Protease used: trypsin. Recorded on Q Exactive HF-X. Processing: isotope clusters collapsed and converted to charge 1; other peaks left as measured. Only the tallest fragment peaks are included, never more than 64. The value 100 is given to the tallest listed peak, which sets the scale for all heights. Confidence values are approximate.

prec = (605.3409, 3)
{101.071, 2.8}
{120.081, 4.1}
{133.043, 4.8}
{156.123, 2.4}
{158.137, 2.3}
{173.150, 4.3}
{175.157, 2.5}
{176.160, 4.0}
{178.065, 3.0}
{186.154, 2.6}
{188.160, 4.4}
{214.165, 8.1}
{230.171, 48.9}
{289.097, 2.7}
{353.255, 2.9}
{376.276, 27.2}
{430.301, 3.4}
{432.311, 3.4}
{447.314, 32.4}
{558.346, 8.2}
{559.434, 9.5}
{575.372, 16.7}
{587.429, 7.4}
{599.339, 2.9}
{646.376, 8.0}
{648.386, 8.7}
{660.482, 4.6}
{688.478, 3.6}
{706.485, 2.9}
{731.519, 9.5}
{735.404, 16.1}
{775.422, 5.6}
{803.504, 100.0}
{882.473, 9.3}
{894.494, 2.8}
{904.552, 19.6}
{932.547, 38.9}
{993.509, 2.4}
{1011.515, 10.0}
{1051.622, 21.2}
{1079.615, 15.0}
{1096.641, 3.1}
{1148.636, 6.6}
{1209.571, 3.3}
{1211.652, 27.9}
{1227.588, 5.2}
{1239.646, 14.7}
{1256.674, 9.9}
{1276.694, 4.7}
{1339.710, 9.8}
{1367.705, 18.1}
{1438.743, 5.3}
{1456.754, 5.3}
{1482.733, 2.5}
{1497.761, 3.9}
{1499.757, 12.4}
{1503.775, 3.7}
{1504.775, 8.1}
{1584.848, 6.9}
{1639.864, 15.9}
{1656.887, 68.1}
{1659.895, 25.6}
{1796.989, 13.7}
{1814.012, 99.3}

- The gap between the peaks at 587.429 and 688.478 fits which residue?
  Gap: 101.049 | Match: threonine (T) | Residue mass: 101.048

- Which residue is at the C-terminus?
  Lysine, symbol K.

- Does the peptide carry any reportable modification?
  Yes, report a TMT 6/10/11-plex tag on the N-terminus, a TMT 6/10/11-plex tag on K1, carbamidomethylation on C6 and a TMT 6/10/11-plex tag on K9.

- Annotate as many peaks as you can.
  m/z 101.071: imm. Q
m/z 120.081: imm. F
m/z 133.043: imm. C(cam)
m/z 230.171: intact tag
m/z 289.097: int(C[+57.0215]Q)
m/z 376.276: y1
m/z 447.314: y2
m/z 558.346: y3-NH3
m/z 559.434: a1
m/z 575.372: y3
m/z 587.429: b1
m/z 599.339: prec-H2O+++
m/z 660.482: a2
m/z 688.478: b2
m/z 735.404: y4
m/z 803.504: b3
m/z 882.473: y5
m/z 904.552: a4
m/z 932.547: b4
m/z 993.509: y6-H2O
m/z 1011.515: y6
m/z 1051.622: a5
m/z 1079.615: b5
m/z 1209.571: y8-H2O
m/z 1211.652: a6
m/z 1227.588: y8
m/z 1239.646: b6
m/z 1339.710: a7
m/z 1367.705: b7
m/z 1438.743: b8
m/z 1814.012: prec

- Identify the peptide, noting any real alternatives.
  [+229.1629]-K[+229.1629]TDEFC[+57.0215]QAK[+229.1629] (confidence 99%)

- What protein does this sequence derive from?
  LEM domain-containing protein 2 (LEMD2, Q8NC56), residues 256 to 264.

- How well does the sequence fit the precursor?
  Referenced to the computed m/z of 605.3410, the error is -0.2 ppm.